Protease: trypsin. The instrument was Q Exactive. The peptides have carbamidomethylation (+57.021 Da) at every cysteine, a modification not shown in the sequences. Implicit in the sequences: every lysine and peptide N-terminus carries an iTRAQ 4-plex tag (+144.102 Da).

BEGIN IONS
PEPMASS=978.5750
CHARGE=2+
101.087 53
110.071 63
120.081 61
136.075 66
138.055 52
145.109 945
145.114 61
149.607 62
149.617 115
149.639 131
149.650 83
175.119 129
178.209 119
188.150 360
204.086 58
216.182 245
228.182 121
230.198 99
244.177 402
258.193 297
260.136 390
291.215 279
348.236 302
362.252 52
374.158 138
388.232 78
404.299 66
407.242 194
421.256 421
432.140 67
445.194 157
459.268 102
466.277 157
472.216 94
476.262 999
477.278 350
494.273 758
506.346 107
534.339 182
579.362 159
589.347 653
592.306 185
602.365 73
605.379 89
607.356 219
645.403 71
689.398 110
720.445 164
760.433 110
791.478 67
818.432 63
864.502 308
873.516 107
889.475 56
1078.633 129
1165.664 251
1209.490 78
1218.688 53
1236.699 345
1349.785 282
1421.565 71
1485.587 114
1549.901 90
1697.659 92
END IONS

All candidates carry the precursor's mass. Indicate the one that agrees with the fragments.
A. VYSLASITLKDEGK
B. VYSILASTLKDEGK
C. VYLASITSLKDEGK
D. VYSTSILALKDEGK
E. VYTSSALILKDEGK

Option B. Matches among the b and y ions: 12 for A, 16 for B, 10 for C, 9 for D and 8 for E.

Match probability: 99%
Identified fragments:
b3-18	476.26
whole tag	145.11
b3	494.27
b4-18	589.35
b1	244.18
y3	477.28
y9	1236.70
y5	864.50
y2	348.24
y10	1349.79
y1	291.22
y8	1165.66
a1	216.18
b4	607.36
b2	407.24
y4	592.31
b5	720.45
a4	579.36
a3	466.28
y7	1078.63
y3-18	459.27
y12	1549.90
internal KD	388.23
internal TLKD	602.37
b6	791.48
imm. Y	136.08
y9-18	1218.69